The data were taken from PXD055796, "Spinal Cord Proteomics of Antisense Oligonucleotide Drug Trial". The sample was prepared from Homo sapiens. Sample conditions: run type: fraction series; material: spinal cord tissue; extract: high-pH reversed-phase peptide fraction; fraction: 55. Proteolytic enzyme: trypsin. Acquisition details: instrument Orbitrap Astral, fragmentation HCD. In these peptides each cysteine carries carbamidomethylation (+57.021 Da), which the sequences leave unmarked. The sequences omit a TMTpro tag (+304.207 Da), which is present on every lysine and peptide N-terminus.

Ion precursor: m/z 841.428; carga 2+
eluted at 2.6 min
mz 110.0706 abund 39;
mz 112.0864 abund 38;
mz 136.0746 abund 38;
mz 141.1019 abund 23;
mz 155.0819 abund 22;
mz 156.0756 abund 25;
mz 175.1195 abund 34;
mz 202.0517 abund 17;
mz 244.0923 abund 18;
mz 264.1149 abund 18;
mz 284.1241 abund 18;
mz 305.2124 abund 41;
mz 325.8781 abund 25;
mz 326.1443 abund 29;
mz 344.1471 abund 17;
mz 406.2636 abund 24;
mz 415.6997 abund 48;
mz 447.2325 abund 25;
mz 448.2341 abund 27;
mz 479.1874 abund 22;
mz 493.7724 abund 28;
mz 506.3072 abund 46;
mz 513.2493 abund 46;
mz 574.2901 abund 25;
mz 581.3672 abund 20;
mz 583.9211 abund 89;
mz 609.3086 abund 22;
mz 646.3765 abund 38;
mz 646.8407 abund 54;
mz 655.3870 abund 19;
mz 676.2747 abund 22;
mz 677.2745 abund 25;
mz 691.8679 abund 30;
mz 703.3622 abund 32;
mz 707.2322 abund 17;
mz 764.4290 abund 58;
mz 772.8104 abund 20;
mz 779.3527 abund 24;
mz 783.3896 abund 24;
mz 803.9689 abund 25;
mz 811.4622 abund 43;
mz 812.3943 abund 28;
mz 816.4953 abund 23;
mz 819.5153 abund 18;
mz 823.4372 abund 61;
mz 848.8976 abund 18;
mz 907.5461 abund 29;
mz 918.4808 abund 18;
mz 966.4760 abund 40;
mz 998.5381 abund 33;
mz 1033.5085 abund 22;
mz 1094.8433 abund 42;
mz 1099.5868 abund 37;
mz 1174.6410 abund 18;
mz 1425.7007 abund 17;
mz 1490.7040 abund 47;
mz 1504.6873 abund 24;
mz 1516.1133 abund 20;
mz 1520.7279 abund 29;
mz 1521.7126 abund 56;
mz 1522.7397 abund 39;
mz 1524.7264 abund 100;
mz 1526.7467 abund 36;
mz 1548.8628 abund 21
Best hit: TMVQVNEETGNR [fair]
Precursor neutral mass: 1680.841 Da
Ion assignments: 112.0864 R-NH3 immonium, 175.1195 y1, 305.2124 intact tag, 406.2636 b1, 447.2325 y4, 764.4290 b4, 1490.7040 b11-NH3